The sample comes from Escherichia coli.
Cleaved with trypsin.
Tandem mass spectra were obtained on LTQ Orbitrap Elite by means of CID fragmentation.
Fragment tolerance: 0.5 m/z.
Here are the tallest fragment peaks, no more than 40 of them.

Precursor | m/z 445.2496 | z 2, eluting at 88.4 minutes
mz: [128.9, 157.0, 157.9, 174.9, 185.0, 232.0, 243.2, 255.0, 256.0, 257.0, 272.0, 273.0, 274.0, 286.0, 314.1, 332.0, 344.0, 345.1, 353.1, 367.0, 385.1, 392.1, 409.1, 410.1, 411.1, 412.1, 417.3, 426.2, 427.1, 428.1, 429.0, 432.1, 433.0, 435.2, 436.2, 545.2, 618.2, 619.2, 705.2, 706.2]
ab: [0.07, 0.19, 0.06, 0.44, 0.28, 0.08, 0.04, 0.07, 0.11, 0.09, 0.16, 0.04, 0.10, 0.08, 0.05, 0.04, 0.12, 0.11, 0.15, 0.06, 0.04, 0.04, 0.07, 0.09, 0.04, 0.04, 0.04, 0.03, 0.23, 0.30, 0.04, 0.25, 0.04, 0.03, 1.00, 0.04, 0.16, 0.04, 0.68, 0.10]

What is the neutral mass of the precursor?
The expression (m/z − 1.00728) × 2 evaluates to 888.485 Da.

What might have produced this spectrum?
ALSWSLGR (99%)

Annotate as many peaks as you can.
a_2 or y_1-H2O = 157.0, y_1 = 174.9, b_2 = 185.0, y_2 = 232.0, b_3-NH3 = 255.0, b_3 = 272.0, y_6-H2O(2+) = 344.0, y_3 = 345.1, y_6(2+) = 353.1, y_7(2+) = 410.1, y_4 = 432.1, y_4 iso1 = 433.0, prec-H2O(2+) = 436.2, b_5 = 545.2, y_5 = 618.2, y_5 iso1 = 619.2, y_6 = 705.2, y_6 iso1 = 706.2

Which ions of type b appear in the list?
b2, b3 and b5.

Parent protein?
Ribonuclease HII (rnhB, Q8X8X6), residues 65 to 72.

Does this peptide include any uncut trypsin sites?
Missed sites: 0.

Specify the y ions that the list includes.
y1, y2, y3, y4, y5, y6 and y7.